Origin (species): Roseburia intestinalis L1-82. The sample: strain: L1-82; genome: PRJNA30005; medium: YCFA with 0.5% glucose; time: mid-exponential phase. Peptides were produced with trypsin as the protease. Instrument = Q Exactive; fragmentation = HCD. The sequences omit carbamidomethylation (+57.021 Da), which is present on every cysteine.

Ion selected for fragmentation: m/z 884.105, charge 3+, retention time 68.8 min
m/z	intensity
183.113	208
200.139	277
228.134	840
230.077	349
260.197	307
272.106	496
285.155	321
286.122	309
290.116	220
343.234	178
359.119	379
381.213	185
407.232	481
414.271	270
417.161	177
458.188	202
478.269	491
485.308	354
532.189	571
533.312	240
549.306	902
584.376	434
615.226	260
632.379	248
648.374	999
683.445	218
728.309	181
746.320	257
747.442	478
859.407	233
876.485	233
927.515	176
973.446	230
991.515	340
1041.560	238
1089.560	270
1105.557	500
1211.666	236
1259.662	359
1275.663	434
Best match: ASMPGMMDTILNLGLNDEVVAAM(ox)IK (confidence 90%)
Mods: oxidation on M23 | Molecular formula: C112H192N28O37S4 | Share of listed intensity explained: 81% | Bonds covered: 11 of 24 | Neutral mass: 2649.293 Da | Order taken from the database: A1-M3, P4-L13, G14-L15, I24-K25
Peak labels:
183.113	208	unassigned
200.139	277	internal-LN-CO
228.134	840	internal-LN
230.077	349	internal-ND
260.197	307	y2
272.106	496	b3-H2O
285.155	321	internal-NLG
286.122	309	internal-MPG
290.116	220	b3
343.234	178	y3-CH4SO
359.119	379	internal-NDE
381.213	185	unassigned
407.232	481	y3
414.271	270	y4-CH4SO
417.161	177	internal-MPGM
458.188	202	internal-NDEV
478.269	491	y4
485.308	354	y5-CH4SO
532.189	571	internal-PGMMD
533.312	240	unassigned
549.306	902	y5
584.376	434	y6-CH4SO
615.226	260	unassigned
632.379	248	unassigned
648.374	999	y6
683.445	218	y7-CH4SO
728.309	181	unassigned
746.320	257	unassigned
747.442	478	y7
859.407	233	unassigned
876.485	233	y8
927.515	176	y9-CH4SO
973.446	230	unassigned
991.515	340	y9
1041.560	238	y10-CH4SO
1089.560	270	unassigned
1105.557	500	y10
1211.666	236	y12-CH4SO
1259.662	359	unassigned
1275.663	434	y12